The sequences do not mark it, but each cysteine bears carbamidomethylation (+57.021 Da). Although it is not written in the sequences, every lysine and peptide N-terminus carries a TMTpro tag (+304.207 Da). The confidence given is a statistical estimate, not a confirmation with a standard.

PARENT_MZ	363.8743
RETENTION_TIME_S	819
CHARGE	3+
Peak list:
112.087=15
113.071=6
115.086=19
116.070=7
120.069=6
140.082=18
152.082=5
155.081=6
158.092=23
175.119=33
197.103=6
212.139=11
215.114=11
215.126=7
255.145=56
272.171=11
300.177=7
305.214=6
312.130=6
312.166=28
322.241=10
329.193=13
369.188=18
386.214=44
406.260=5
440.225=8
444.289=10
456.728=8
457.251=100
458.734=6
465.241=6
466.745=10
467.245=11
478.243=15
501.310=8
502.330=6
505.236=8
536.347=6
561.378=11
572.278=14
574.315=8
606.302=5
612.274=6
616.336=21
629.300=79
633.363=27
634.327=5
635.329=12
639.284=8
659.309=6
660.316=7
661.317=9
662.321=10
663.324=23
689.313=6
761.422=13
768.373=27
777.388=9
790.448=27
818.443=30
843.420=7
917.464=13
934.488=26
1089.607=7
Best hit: RGDAGGPR
Certainty: 0.99
Modifications: only the fixed ones
Formula: C38[13C]7H77N15[15N]2O14
Calculated monoisotopic mass: 1088.6011 Da
Precursor error: -0.1 ppm
Share of listed intensity explained: 60%
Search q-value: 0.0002
Protein: THUMP domain-containing protein 1 (Thumpd1, Q99J36)
Location: 30-37
Observed mass: 1088.601 Da
Residues the ladder does not order: none
Explained peaks: {"y1": 175.119, "y2": 272.171, "y3": 329.193, "y4": 386.214, "y5": 457.251, "y6": 572.278, "y7": 629.300, "b3": 633.363, "b5": 761.422, "b6": 818.443, "y1-NH3": 158.092, "y2-NH3": 255.145, "y3-NH3": 312.166, "y4-NH3": 369.188, "y5-NH3": 440.225, "y7-NH3": 612.274, "b2-NH3": 501.310, "b3-NH3": 616.336, "a6": 790.448, "p": 1089.607, "internal GP": 155.081, "immonium R-NH3": 112.087, "whole tag": 305.214}

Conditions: Species sampled: Mus musculus. Experimental condition: material: chondrocytes; extract: total protein (unenriched); fraction: 03. The peptides come from proteins digested with trypsin. These spectra were measured on Orbitrap Fusion Lumos.